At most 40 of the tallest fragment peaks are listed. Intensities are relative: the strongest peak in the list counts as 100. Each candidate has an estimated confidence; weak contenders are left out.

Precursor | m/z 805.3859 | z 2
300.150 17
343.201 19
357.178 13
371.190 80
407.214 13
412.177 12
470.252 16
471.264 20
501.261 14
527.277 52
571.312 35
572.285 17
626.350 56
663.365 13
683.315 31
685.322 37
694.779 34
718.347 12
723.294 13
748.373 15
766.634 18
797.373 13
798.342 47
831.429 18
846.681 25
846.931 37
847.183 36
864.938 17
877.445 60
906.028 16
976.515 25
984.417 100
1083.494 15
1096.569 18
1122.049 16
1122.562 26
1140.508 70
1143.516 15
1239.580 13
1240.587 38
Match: VAAEVGVWDNYC(cam)VK (prob. 0.90)
Modified residues: carbamidomethylation on C12 | Formula: C72H108N18O22S | Theoretical neutral mass: 1608.7606 Da | Explained intensity: 43% | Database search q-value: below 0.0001 | From protein: T-complex protein 1 subunit zeta (CCT6A, P40227) | Species: Homo sapiens | Specificity: one end was not made by the enzyme
What each peak is:
300.150 17 none
343.201 19 none
357.178 13 int. AEVG
371.190 80 b4
407.214 13 none
412.177 12 none
470.252 16 b5
471.264 20 none
501.261 14 none
527.277 52 b6
571.312 35 none
572.285 17 none
626.350 56 b7
663.365 13 none
683.315 31 y5
685.322 37 none
694.779 34 none
718.347 12 none
723.294 13 none
748.373 15 none
766.634 18 none
797.373 13 none
798.342 47 y6
831.429 18 none
846.681 25 none
846.931 37 none
847.183 36 none
864.938 17 none
877.445 60 none
906.028 16 none
976.515 25 none
984.417 100 y7
1083.494 15 y8
1096.569 18 none
1122.049 16 none
1122.562 26 none
1140.508 70 y9
1143.516 15 none
1239.580 13 y10
1240.587 38 none

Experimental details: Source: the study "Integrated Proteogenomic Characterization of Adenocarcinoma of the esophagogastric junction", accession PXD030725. Organism: Homo sapiens. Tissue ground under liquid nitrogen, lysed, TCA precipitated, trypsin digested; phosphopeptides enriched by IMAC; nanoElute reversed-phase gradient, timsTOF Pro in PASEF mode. Sample details: material: esophagogastric junction tissue. Protease used: trypsin.